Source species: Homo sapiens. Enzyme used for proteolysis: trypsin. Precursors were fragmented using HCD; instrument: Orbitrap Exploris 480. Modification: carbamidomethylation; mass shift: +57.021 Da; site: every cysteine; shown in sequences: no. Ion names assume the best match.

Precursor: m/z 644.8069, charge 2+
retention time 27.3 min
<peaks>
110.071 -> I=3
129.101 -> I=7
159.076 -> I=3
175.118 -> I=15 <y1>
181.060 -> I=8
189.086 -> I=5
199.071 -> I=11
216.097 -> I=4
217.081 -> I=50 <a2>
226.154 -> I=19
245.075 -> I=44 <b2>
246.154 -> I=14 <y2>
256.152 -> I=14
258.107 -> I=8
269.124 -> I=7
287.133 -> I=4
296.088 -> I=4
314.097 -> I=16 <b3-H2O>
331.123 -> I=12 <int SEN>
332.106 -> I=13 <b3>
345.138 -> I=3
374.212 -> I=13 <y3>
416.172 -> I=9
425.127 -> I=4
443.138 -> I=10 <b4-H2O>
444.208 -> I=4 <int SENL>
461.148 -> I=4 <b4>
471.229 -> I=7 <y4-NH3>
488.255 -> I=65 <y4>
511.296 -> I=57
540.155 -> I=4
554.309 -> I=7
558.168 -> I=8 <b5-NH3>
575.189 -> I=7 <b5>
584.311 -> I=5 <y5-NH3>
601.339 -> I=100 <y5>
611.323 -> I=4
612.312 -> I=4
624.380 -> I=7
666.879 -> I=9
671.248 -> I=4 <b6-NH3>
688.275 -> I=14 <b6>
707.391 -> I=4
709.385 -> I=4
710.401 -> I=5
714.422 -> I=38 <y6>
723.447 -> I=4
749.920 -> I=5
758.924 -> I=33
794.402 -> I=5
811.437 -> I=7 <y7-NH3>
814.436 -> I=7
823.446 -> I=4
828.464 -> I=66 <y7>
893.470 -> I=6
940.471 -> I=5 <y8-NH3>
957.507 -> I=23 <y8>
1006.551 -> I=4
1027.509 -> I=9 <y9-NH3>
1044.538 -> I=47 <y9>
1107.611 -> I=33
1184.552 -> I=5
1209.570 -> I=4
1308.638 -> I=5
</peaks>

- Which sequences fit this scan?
  DESENLLNQAR, 99%
Apparently also in the isolation window: ASQEPSPKPGTEVIPAAPR (3+, m/z 644.68): b2 (159.076) | b3 (287.133) | b4 (416.172) | y5 (511.296) | y6 (624.380) | y7 (723.447) | y11 (1107.611) | b12 (1209.570) | b13 (1308.638)